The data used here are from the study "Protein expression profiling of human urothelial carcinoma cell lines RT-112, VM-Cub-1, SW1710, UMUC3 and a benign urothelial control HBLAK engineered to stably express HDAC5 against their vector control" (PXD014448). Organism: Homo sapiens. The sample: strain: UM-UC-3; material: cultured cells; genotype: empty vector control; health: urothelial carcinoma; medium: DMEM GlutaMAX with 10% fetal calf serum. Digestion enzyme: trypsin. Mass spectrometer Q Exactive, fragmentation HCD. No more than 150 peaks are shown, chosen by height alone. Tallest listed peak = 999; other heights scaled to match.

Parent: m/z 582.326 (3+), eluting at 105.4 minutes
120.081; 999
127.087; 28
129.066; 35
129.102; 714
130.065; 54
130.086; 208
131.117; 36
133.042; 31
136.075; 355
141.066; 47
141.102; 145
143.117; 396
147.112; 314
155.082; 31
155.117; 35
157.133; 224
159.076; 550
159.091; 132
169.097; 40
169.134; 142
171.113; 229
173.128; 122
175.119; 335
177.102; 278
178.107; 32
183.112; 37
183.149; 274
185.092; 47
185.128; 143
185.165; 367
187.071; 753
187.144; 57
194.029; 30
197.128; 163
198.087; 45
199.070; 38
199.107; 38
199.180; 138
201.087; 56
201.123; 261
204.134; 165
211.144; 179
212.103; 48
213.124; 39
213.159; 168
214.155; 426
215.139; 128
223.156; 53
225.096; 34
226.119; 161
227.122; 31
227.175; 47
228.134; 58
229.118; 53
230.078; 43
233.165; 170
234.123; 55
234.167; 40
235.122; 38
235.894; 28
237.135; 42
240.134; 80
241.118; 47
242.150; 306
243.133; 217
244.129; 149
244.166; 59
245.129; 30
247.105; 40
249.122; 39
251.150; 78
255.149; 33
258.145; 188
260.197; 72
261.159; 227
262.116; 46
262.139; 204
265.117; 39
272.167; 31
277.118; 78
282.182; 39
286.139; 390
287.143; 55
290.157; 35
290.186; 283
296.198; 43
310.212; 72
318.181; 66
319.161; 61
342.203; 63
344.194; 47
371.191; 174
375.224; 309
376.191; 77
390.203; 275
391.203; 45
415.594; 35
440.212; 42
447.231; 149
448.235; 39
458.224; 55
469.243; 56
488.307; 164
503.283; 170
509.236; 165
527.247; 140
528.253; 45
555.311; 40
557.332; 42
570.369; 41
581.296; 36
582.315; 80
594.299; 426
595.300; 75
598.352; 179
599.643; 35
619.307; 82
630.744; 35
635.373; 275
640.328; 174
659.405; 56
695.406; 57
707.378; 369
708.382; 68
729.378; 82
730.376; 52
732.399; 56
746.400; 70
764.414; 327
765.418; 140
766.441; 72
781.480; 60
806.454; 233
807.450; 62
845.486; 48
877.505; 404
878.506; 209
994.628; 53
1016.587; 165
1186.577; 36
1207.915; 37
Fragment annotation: 175.119 y1, 376.191 y3, 447.231 y4, 594.299 y5, 707.378 y6, 806.454 y7, 1016.587 y9, 129.066 b1, 242.150 b2, 371.191 b3, 458.224 b4, 729.378 b7, 635.373 y12-H2O^2+, 440.212 b4-H2O, 527.247 b5-H2O, 640.328 b6-H2O, 214.155 a2, 282.182 internal IAP, 310.212 internal PIV, 120.081 immonium F, 448.235 y4 13C, 528.253 b5-H2O 13C, 595.300 y5 13C, 708.382 y6 13C, 730.376 b7 13C, 807.450 y7 13C
Putative peptide: [Carbamidomethyl]-ALESSIAPIVIFASNR
Chance of being right: 0.70
Precursor neutral mass: 1743.956 Da